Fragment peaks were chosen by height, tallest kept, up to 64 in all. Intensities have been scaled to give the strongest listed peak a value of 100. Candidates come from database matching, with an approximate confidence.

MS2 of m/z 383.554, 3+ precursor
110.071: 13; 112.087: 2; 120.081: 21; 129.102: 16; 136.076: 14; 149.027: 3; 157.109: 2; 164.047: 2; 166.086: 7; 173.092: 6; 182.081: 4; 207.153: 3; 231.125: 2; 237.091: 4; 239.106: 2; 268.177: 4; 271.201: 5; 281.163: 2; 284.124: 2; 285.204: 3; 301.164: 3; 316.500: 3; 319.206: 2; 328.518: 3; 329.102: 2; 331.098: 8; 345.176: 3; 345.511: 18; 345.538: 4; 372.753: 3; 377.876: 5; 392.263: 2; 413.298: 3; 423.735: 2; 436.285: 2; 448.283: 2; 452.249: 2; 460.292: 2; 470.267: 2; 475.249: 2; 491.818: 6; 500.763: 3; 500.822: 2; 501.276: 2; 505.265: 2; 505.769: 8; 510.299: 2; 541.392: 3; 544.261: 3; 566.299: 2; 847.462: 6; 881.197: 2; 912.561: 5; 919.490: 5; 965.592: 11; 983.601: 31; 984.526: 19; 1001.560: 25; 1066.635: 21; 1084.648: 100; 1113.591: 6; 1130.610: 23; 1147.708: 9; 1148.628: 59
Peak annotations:
y2 +AM(+15.99): 237.091
b2 +RK: 285.204
b3 +K: 413.298
b3(2+): 207.153
b4 +K: 541.392
b4(2+): 271.201
b6(2+) +IE: 392.263
b7 +E: 912.561
b8 +A: 983.601
y2-64: 173.092
y5-64: 544.261
b2-17: 268.177
b8-18: 965.592
precursor-17(3+): 377.876
imm(R-17): 112.087
Match: RKKKIEEAM(+15.99)
Confidence in the match: 90%
Competing matches: nothing close
Theoretical neutral mass: 1147.6383 Da | Share of listed intensity explained: 17% | Bonds covered: 6 of 8 | Source protein: Splicing factor 3B subunit 2 (SF3B2, Q13435) | Protein positions: 767-775 | Organism: Homo sapiens | Observed mass: 1147.640 Da | Residues whose order the peaks leave open: R1-K2, I5-E6

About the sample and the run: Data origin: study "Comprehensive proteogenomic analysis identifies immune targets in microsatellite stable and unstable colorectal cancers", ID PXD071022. Organism of origin: Homo sapiens. The sample: material: primary tumor tissue (colon); clinical group: colorectal adenocarcinoma; extract: HLA class I peptides (W6/32 immunoprecipitation). Which protease was used? None; the peptides were measured undigested. Spectrometer: Orbitrap Ascend.